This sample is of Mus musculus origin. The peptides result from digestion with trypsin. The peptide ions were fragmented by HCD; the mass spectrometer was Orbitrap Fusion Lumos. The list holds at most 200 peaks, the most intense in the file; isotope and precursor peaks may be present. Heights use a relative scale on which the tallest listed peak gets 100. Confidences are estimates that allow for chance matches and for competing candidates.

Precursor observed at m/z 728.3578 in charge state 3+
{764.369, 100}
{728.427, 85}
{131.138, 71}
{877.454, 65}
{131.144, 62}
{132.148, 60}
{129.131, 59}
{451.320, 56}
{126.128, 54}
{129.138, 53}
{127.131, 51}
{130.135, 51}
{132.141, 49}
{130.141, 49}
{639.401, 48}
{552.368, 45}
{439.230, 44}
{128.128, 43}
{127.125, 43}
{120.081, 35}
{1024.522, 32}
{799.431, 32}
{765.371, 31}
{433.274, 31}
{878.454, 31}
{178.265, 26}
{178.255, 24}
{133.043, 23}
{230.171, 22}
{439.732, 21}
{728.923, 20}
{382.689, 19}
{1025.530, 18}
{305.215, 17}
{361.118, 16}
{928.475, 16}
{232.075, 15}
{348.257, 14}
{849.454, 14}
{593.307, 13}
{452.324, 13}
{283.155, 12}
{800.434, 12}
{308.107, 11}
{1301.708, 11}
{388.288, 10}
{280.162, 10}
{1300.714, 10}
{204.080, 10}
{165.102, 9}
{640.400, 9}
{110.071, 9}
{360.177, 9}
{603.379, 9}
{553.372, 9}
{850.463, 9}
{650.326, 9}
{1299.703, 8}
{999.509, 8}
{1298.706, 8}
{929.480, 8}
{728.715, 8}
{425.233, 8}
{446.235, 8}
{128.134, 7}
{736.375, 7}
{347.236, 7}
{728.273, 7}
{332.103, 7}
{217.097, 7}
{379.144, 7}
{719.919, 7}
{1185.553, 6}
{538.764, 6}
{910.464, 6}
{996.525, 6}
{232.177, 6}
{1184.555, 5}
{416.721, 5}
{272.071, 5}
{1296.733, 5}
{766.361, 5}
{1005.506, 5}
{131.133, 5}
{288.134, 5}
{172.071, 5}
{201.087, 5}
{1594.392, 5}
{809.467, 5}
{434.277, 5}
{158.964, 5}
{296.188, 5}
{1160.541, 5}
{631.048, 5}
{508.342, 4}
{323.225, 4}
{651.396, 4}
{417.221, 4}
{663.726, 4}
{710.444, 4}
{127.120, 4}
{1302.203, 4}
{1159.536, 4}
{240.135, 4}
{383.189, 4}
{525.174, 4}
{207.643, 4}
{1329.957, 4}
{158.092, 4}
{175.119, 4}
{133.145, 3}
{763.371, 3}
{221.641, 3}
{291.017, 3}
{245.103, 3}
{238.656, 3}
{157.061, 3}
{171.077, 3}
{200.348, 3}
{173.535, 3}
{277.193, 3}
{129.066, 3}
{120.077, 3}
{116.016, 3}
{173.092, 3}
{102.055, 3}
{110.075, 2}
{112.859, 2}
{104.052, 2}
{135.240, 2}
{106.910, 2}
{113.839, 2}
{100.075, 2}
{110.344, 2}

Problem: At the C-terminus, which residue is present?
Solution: Lysine (K).

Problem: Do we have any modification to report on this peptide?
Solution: Yes, list a TMTpro tag on the N-terminus, carbamidomethylation on C2, carbamidomethylation on C7, carbamidomethylation on C10 and a TMTpro tag on K13.

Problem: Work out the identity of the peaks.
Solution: [(451.320, "y1 +K[TMTpro]"), (552.368, "y2 +T"), (639.401, "y3 +S"), (799.431, "y4 +C[Carbamidomethyl]"), (928.475, "y5 +E"), (999.509, "y6 +A"), (1159.536, "y7 +C[Carbamidomethyl]"), (433.274, "b1 +[TMTpro]-Q"), (593.307, "b2 +C[Carbamidomethyl]"), (650.326, "b3 +G"), (764.369, "b4 +N"), (877.454, "b5 +I"), (1024.522, "b6 +F"), (1184.555, "b7 +C[Carbamidomethyl]"), (910.464, "y5-18"), (736.375, "a4"), (849.454, "a5"), (996.525, "a6"), (172.071, "internal-GN"), (173.092, "internal-AE-28"), (201.087, "internal-AE"), (204.080, "internal-C[Carbamidomethyl]A-28"), (232.075, "internal-C[Carbamidomethyl]A"), (308.107, "internal-FC[Carbamidomethyl]"), (332.103, "internal-C[Carbamidomethyl]GN"), (361.118, "internal-C[Carbamidomethyl]AE"), (379.144, "internal-FC[Carbamidomethyl]A"), (102.055, "imm(E)"), (120.081, "imm(F)"), (133.043, "imm(C(cam))"), (305.215, "whole tag"), (126.128, "reporter ion"), (127.120, "reporter ion"), (127.125, "reporter ion"), (127.131, "reporter ion"), (128.128, "reporter ion"), (128.134, "reporter ion"), (129.131, "reporter ion"), (129.138, "reporter ion"), (130.135, "reporter ion"), (130.141, "reporter ion"), (131.133, "reporter ion"), (131.138, "reporter ion"), (131.144, "reporter ion"), (132.141, "reporter ion"), (132.148, "reporter ion"), (133.145, "reporter ion"), (434.277, "b1 iso1"), (452.324, "y1 iso1"), (553.372, "y2 iso1"), (640.400, "y3 iso1"), (765.371, "b4 iso1"), (800.434, "y4 iso1"), (850.463, "a5 iso1"), (878.454, "b5 iso1"), (929.480, "y5 iso1"), (1025.530, "b6 iso1"), (1160.541, "y7 iso1"), (1185.553, "b7 iso1")]

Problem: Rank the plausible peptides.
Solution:
#1 [TMTpro]-QC[Carbamidomethyl]GNIFC[Carbamidomethyl]AEC[Carbamidomethyl]STK[TMTpro] (confidence 0.99)

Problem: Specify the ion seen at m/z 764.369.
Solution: At m/z 764.369 the ion is b4, which denotes the first 4 residues (QCGN), charge 1+.

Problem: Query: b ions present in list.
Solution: b1, b2, b3, b4, b5, b6 and b7.

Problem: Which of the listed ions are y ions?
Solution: y1, y2, y3, y4, y5, y6 and y7.